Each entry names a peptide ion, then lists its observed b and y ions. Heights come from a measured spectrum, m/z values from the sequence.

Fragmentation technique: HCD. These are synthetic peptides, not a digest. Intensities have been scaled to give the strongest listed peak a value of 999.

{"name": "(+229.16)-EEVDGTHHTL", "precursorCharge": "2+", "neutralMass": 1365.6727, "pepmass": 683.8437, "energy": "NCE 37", "m_z": [233.150, 359.213, 370.208, 488.255, 499.243, 567.773, 587.324, 618.296, 702.351, 759.372, 860.420, 997.479], "rel_int": [80, 150, 430, 220, 300, 190, 120, 280, 779, 220, 999, 859], "annotation": ["y2", "b1", "y3", "b2", "b7++", "b8++", "b3", "b9++", "b4", "b5", "b6", "b7"]}

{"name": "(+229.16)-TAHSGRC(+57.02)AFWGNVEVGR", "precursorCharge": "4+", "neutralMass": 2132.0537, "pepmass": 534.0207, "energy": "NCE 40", "m_z": [175.119, 232.140, 270.161, 313.677, 331.209, 333.838, 342.187, 357.517, 402.255, 420.238, 460.251, 487.573, 500.253, 535.772, 539.314, 559.320, 609.306, 626.346, 673.363, 702.346, 730.384, 730.856, 787.878, 916.464, 1217.605], "rel_int": [400, 300, 110, 30, 999, 90, 110, 60, 470, 170, 879, 120, 170, 549, 110, 280, 709, 40, 200, 120, 290, 250, 290, 40, 30], "annotation": ["y1", "y2", "b3++", "b4++", "y3", "b7+++", "b5++", "b8+++", "b2", "b6++", "y4", "b11+++", "b7++", "b8++", "b3", "y5", "b9++", "b4", "y6", "b10++", "y7", "b11++", "b12++", "y8", "b9"]}

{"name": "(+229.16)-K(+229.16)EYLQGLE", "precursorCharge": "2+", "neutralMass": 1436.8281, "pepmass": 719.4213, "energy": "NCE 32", "m_z": [148.060, 261.145, 318.166, 446.225, 496.813, 560.842, 587.428, 589.353, 645.895, 716.471, 879.534, 992.618, 1120.677, 1177.698], "rel_int": [70, 40, 20, 50, 260, 799, 50, 999, 789, 60, 70, 90, 50, 30], "annotation": ["y1", "y2", "y3", "y4", "b4++", "b5++", "b1", "b6++", "b7++", "b2", "b3", "b4", "b5", "b6"]}

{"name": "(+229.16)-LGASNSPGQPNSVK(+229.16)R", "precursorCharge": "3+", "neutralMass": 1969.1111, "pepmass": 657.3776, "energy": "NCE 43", "m_z": [175.119, 266.692, 316.226, 343.254, 359.742, 400.276, 416.764, 465.290, 471.313, 529.319, 532.377, 557.830, 558.345, 606.357, 631.445, 649.873, 672.388, 718.477, 750.410, 759.420, 814.439, 832.520, 898.507, 929.573, 1041.553, 1057.632, 1114.653, 1211.706, 1298.738], "rel_int": [999, 30, 30, 549, 80, 579, 30, 400, 659, 30, 90, 50, 579, 240, 40, 100, 779, 100, 40, 519, 80, 70, 80, 529, 90, 70, 80, 200, 40], "annotation": ["y1", "y2++", "y3++", "b1", "y4++", "b2", "y5++", "y6++", "b3", "y7++", "y2", "y8++", "b4", "y9++", "y3", "y10++", "b5", "y4", "y12++", "b6", "y14++", "y5", "b14++", "y6", "b9", "y7", "y8", "y9", "y10"]}

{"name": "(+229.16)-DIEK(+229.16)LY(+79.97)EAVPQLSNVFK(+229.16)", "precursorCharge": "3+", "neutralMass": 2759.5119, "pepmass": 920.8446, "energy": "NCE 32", "m_z": [345.197, 376.276, 458.281, 472.794, 523.344, 529.337, 581.345, 587.324, 622.413, 630.879, 650.851, 715.373, 736.456, 750.891, 800.425, 823.488, 848.952, 912.981, 936.572, 969.523, 1057.666, 1064.630, 1070.061, 1119.595, 1161.683, 1208.668, 1260.751, 1331.788, 1429.738, 1500.775, 1599.844], "rel_int": [50, 120, 20, 40, 230, 50, 360, 30, 60, 20, 60, 160, 90, 539, 999, 210, 20, 80, 120, 30, 10, 30, 20, 20, 460, 10, 20, 10, 10, 40, 110], "annotation": ["b1", "y1", "b2", "b4++", "y2", "b5++", "y8++", "b3", "y3", "y9++", "b6++", "b7++", "y4", "b8++", "b9++", "y5", "b10++", "b11++", "y6", "b12++", "b5", "y7", "b14++", "b15++", "y8", "y16++", "y9", "y10", "b7", "b8", "b9"]}

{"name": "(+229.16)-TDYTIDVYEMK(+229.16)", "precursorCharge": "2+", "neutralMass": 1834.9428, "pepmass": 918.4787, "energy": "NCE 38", "m_z": [331.218, 376.276, 446.245, 507.316, 609.308, 636.359, 710.356, 799.422, 823.440, 898.491, 938.467, 1013.518, 1037.535, 1126.602, 1200.599, 1227.649, 1329.641, 1390.713, 1460.682, 1505.740], "rel_int": [200, 460, 999, 440, 270, 240, 370, 260, 130, 300, 809, 150, 190, 70, 90, 70, 100, 90, 40, 30], "annotation": ["b1", "y1", "b2", "y2", "b3", "y3", "b4", "y4", "b5", "y5", "b6", "y6", "b7", "y7", "b8", "y8", "b9", "y9", "b10", "y10"]}

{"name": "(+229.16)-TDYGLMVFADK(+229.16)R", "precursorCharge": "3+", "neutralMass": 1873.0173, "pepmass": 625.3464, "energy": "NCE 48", "m_z": [175.119, 266.692, 331.218, 446.245, 532.377, 609.308, 647.404, 666.330, 718.441, 779.414, 865.509, 910.454, 964.578, 1009.523, 1095.618, 1265.724], "rel_int": [450, 320, 160, 939, 290, 310, 20, 999, 20, 440, 50, 140, 30, 30, 20, 10], "annotation": ["y1", "y2++", "b1", "b2", "y2", "b3", "y3", "b4", "y4", "b5", "y5", "b6", "y6", "b7", "y7", "y9"]}

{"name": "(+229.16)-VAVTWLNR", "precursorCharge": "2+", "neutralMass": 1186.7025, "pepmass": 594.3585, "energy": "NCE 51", "m_z": [175.119, 289.162, 329.239, 400.276, 402.246, 430.243, 499.344, 588.325, 600.392, 689.373, 786.471, 788.441, 859.478], "rel_int": [629, 80, 639, 999, 70, 30, 699, 60, 410, 30, 10, 10, 30], "annotation": ["y1", "y2", "b1", "b2", "y3", "y7++", "b3", "y4", "b4", "y5", "b5", "y6", "y7"]}

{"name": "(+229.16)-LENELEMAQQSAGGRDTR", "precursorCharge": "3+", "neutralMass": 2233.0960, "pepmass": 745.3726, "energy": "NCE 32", "m_z": [175.119, 276.167, 343.254, 366.691, 472.297, 474.236, 538.266, 586.340, 639.304, 715.382, 732.375, 760.368, 819.407, 828.466, 881.910, 922.462, 947.465, 957.509, 979.976, 1030.499, 1088.550, 1159.587], "rel_int": [210, 999, 40, 10, 30, 10, 10, 10, 60, 200, 10, 40, 10, 40, 20, 30, 10, 90, 589, 70, 30, 20], "annotation": ["y1", "y2", "b1", "y7++", "b2", "y9++", "y10++", "b3", "y12++", "b4", "y7", "y14++", "y8", "b5", "y16++", "b15++", "y9", "b6", "b16++", "b17++", "b7", "b8"]}

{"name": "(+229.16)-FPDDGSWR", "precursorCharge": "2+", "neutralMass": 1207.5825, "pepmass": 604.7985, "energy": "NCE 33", "m_z": [175.119, 361.198, 377.239, 416.683, 448.230, 505.252, 589.318, 620.279, 704.345, 735.306, 761.367, 832.358, 848.399, 1034.478], "rel_int": [350, 40, 699, 20, 10, 999, 490, 569, 519, 20, 60, 420, 190, 50], "annotation": ["y1", "y2", "b1", "y7++", "y3", "y4", "b3", "y5", "b4", "y6", "b5", "y7", "b6", "b7"]}

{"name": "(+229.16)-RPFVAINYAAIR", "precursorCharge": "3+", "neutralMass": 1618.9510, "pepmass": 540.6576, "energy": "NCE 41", "m_z": [175.119, 193.639, 242.166, 288.203, 315.700, 359.240, 365.234, 386.271, 400.753, 430.277, 457.295, 483.324, 514.316, 593.341, 595.848, 630.393, 631.366, 666.885, 707.383, 729.461, 800.498, 820.468, 891.505, 913.582, 990.573, 1027.625, 1137.641, 1190.688, 1234.694, 1261.725], "rel_int": [789, 80, 20, 80, 160, 190, 260, 120, 480, 370, 250, 10, 999, 330, 390, 80, 320, 80, 659, 120, 240, 210, 240, 60, 60, 170, 20, 10, 110, 10], "annotation": ["y1", "b1++", "b2++", "y2", "b3++", "y3", "b4++", "b1", "b5++", "y4", "b6++", "b2", "b7++", "y5", "b8++", "b3", "b9++", "b10++", "y6", "b4", "b5", "y7", "y8", "b6", "y9", "b7", "y10", "b8", "y11", "b9"]}

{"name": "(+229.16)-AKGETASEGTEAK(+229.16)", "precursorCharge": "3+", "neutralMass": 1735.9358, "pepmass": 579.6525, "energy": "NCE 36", "m_z": [308.187, 358.711, 376.276, 429.302, 447.313, 486.324, 576.355, 615.366, 677.403, 716.414, 734.425, 787.451, 863.467, 874.483, 950.499, 1003.526], "rel_int": [70, 230, 869, 250, 999, 90, 559, 400, 270, 480, 649, 200, 140, 110, 170, 100], "annotation": ["b4++", "b5++", "y1", "b2", "y2", "b3", "y3", "b4", "y4", "b5", "y5", "b6", "y6", "b7", "y7", "b8"]}

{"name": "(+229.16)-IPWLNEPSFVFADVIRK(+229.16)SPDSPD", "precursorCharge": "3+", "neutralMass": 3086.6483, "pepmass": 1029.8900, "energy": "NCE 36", "m_z": [231.098, 318.130, 343.254, 440.307, 530.209, 626.386, 671.880, 729.393, 739.470, 764.912, 838.446, 853.513, 887.980, 974.499, 982.556, 1005.031, 1053.557, 1118.078, 1130.600, 1166.641, 1175.100, 1231.642, 1243.684, 1313.709, 1324.682, 1342.753, 1373.208, 1457.780, 1528.817, 1675.885], "rel_int": [70, 20, 999, 40, 30, 80, 160, 10, 70, 10, 20, 60, 20, 30, 90, 20, 200, 40, 20, 50, 80, 70, 10, 10, 20, 40, 190, 20, 20, 20], "annotation": ["y2", "y3", "b1", "b2", "y5", "b3", "y10++", "y11++", "b4", "y12++", "y13++", "b5", "y14++", "y7", "b6", "y16++", "y17++", "y18++", "y8", "b8", "y19++", "y20++", "y9", "b9", "y21++", "y10", "y22++", "y11", "y12", "y13"]}